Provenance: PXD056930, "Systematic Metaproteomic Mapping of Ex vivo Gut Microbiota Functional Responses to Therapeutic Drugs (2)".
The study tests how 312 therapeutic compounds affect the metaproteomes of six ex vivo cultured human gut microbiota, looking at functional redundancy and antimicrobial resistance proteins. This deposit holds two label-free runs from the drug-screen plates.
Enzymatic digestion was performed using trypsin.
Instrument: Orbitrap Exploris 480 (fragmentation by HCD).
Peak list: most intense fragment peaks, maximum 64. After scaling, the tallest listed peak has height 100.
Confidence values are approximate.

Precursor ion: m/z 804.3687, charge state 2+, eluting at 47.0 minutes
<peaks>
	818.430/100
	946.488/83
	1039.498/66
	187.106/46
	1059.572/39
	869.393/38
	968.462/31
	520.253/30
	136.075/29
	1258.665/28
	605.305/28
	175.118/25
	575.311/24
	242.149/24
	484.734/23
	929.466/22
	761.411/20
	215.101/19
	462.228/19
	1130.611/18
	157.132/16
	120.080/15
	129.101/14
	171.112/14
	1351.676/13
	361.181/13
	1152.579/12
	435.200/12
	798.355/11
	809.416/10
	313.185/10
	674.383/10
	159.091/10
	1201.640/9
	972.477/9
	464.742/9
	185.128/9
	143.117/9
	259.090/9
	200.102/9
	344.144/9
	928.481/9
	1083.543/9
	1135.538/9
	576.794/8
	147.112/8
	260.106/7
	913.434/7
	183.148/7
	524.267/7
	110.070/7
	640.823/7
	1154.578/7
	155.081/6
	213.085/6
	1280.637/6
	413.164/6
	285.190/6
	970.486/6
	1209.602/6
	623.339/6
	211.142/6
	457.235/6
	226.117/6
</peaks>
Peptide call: DVEEYYWVDYVK, 0.90
Modified residues: none
Calculated monoisotopic mass: 1606.7191 Da
Mass error: +2.3 ppm
Share of listed intensity explained: 16%
Bonds covered: 8 of 11
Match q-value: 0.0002
Explained peaks: 129.101: y1-H2O, 136.075: immonium Y, 147.112: y1, 159.091: immonium W, 187.106: a2, 215.101: b2, 344.144: b3, 524.267: y4, 623.339: y5, 809.416: y6, 972.477: y7, 1135.538: y8
Probable co-eluting peptide: KDVNPDEAVAIGAAIQGSVLTGER, 3+, precursor 804.09. Ions: 175.118: y1, 361.181: y3, 457.235: b4, 462.228: y4, 575.311: y5, 674.383: y6, 761.411: y7, 798.355: b7, 818.430: y8, 869.393: b8, 946.488: y9, 968.462: b9, 1039.498: b10, 1059.572: y10, 1130.611: y11, 1152.579: b11, 1201.640: y12, 1209.602: b12, 1258.665: y13, 1280.637: b13, 1351.676: b14